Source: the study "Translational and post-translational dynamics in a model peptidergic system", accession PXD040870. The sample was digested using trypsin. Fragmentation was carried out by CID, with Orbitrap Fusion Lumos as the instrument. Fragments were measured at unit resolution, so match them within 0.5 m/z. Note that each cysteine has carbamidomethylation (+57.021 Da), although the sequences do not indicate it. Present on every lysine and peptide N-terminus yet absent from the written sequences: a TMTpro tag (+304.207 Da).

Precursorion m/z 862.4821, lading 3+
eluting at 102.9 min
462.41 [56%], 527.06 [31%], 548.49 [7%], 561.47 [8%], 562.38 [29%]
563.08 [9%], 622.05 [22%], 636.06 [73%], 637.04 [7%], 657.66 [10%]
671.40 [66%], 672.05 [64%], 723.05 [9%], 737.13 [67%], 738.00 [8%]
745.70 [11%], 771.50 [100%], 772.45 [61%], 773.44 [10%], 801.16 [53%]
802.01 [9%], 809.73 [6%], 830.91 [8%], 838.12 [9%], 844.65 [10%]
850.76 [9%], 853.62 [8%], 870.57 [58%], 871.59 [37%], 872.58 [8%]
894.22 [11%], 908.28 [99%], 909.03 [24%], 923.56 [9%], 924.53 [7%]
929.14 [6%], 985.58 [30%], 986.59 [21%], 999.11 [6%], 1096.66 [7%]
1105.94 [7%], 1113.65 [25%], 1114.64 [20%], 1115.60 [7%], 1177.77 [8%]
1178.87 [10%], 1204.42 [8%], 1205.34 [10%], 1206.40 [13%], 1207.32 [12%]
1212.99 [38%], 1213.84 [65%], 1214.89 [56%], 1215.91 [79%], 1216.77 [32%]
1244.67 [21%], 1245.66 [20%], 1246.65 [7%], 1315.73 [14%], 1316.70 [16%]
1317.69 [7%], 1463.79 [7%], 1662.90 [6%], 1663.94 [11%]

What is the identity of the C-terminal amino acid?
Arginine (R)

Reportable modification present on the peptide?
None.

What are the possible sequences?
AKDEAFAMQDVPLSSIVR, 99%

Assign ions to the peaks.
462.41 -> b3++, 527.06 -> b4++, 548.49 -> y10-H2O++, 561.47 -> y5, 562.38 -> b5++, 636.06 -> b6++, 671.40 -> b7++, 723.05 -> y13-H2O++, 737.13 -> b8++, 771.50 -> y7, 772.45 -> y7 13C, 801.16 -> b9++, 853.62 -> y8-NH3, 870.57 -> y8, 871.59 -> y8 13C, 908.28 -> b11++, 923.56 -> b3, 985.58 -> y9, 986.59 -> y9 13C, 1105.94 -> y17++, 1113.65 -> y10, 1114.64 -> y10 13C, 1206.40 -> b17++, 1244.67 -> y11, 1245.66 -> y11 13C, 1315.73 -> y12, 1662.90 -> y15

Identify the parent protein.
Large ribosomal subunit protein uL11m (Mrpl11, Q5XIE3), residues 125 to 142.

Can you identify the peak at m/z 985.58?
The m/z 985.58 peak is y9, meaning the last 9 residues (DVPLSSIVR), charge 1+.